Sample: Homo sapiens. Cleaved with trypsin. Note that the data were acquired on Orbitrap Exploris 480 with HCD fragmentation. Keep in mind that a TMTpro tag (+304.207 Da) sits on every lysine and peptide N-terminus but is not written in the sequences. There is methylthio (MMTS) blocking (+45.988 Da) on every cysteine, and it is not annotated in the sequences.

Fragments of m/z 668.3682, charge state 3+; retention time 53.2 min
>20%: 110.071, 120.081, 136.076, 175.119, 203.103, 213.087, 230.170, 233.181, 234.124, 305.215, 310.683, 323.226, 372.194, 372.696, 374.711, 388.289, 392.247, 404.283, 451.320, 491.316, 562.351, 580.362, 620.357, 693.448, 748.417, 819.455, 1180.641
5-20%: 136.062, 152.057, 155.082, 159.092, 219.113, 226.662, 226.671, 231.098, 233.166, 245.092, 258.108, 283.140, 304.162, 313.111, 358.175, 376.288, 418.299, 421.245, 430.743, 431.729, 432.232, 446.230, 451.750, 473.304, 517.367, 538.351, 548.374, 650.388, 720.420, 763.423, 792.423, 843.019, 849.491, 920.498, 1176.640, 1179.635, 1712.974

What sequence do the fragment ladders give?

Precursor m/z 668.3682, charge 3+, neutral mass 2002.083 Da.

Series: y; read from: C-terminus; start: water plus a proton (19.018):
y1 451.320: +432.302 = K(+304.21)
y2 580.362: +129.042 = E
y3 693.448: +113.086 = L/I
Gap between the last y ion and the whole peptide (MH+): 1309.64 = an unread stretch

b series, read from the N-terminus, starting from a proton (1.007):
b1 392.247: +391.240 = S with the terminal +304.21
b2 491.316: +99.069 = V
b3 620.357: +129.041 = E
b4 748.417: +128.060 = Q
b5 819.455: +71.038 = A
b6 920.498: +101.043 = T

Between the cleavages of b 920.498 and y 693.448, by the precursor mass: 390.15 = an unread stretch

These singly charged ions give only part of the sequence: SVEQAT[390.15 Da]LEK. Leu and Ile weigh the same, so both are written L.

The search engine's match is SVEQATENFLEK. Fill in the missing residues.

ENF weighs 390.154, for the gap of 390.15.
Calculated mass 2002.087 Da; observed 2002.083 Da.

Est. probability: 99%
Fragment assignments: Imm-F at 120.08 | tag ion at 305.22 | b1 at 392.25 | y1 at 451.32 | b2-H2O at 473.30 | b2 at 491.32 | y2-H2O at 562.35 | y2 at 580.36 | b3 at 620.36 | y3 at 693.45 | a4 at 720.42 | b4 at 748.42 | b5 at 819.46 | b6 at 920.50